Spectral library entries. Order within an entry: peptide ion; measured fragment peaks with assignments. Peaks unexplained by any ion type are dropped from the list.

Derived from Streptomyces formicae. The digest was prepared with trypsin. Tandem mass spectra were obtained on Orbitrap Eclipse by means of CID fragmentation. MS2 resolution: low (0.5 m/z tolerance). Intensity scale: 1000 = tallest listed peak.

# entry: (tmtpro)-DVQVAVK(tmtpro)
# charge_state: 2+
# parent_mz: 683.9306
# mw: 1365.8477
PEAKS
m/z 420.27, Int. 462 [b1]
m/z 451.29, Int. 997 [y1]
m/z 519.29, Int. 271 [b2]
m/z 550.31, Int. 337 [y2]
m/z 603.37, Int. 225 [y3-H2O]
m/z 621.37, Int. 957 [y3]
m/z 647.37, Int. 388 [b3]
m/z 674.79, Int. 384 [p-H2O++]
m/z 720.50, Int. 269 [y4]
m/z 746.40, Int. 461 [b4]
m/z 817.48, Int. 491 [b5]
m/z 848.48, Int. 274 [y5]
m/z 916.53, Int. 576 [b6]
m/z 947.54, Int. 1000 [y6]
P(correct): 99%

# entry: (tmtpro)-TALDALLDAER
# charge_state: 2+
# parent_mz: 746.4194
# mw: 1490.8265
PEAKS
m/z 375.20, Int. 530 [y3]
m/z 705.46, Int. 784 [b4]
m/z 737.45, Int. 567 [p-H2O++]
m/z 787.48, Int. 922 [y7]
m/z 889.56, Int. 223 [b6]
m/z 1002.65, Int. 190 [b7]
m/z 1015.52, Int. 133 [y9]
m/z 1086.56, Int. 236 [y10]
m/z 1117.65, Int. 1000 [b8]
m/z 1317.73, Int. 272 [b10]
P(correct): 99%

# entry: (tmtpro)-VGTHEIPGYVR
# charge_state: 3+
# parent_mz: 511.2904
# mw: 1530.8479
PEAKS
m/z 296.12, Int. 38 [y5++]
m/z 350.18, Int. 160 [b4++]
m/z 414.71, Int. 1000 [b5++]
m/z 471.26, Int. 843 [b6++]
m/z 476.30, Int. 26 [y4-H2O]
m/z 485.73, Int. 41 [y8++]
m/z 494.29, Int. 27 [y4]
m/z 505.30, Int. 115 [p-H2O+++]
m/z 562.35, Int. 90 [b3]
m/z 591.36, Int. 960 [y5]
m/z 592.31, Int. 217 [y5 M+1]
m/z 704.41, Int. 157 [y6]
m/z 705.38, Int. 43 [y6 M+1]
m/z 833.48, Int. 119 [y7]
m/z 834.39, Int. 41 [y7 M+1]
P(correct): 99%

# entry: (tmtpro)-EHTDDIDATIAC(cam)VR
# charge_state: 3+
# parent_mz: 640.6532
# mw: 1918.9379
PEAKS
m/z 394.21, Int. 167 [b4++]
m/z 434.17, Int. 244 [y3 or b1]
m/z 451.72, Int. 945 [b5++]
m/z 505.30, Int. 534 [y4]
m/z 506.24, Int. 114 [y4 M+1]
m/z 508.24, Int. 463 [b6++]
m/z 556.79, Int. 182 [b7-H2O++]
m/z 565.77, Int. 1000 [b7++]
m/z 571.36, Int. 131 [b2]
m/z 601.33, Int. 612 [b8++]
m/z 618.35, Int. 384 [y5]
m/z 619.26, Int. 91 [y5 M+1]
m/z 651.84, Int. 110 [b9++]
m/z 699.46, Int. 393 [b10-H2O++]
m/z 708.32, Int. 89 [b10++]
m/z 719.41, Int. 402 [y6]
m/z 720.32, Int. 152 [y6 M+1]
m/z 743.81, Int. 142 [y13++ or b11++]
m/z 790.43, Int. 348 [y7]
m/z 791.39, Int. 94 [y7 M+1]
m/z 905.45, Int. 570 [y8]
m/z 906.50, Int. 220 [y8 M+1]
m/z 1018.51, Int. 121 [y9]
P(correct): 99%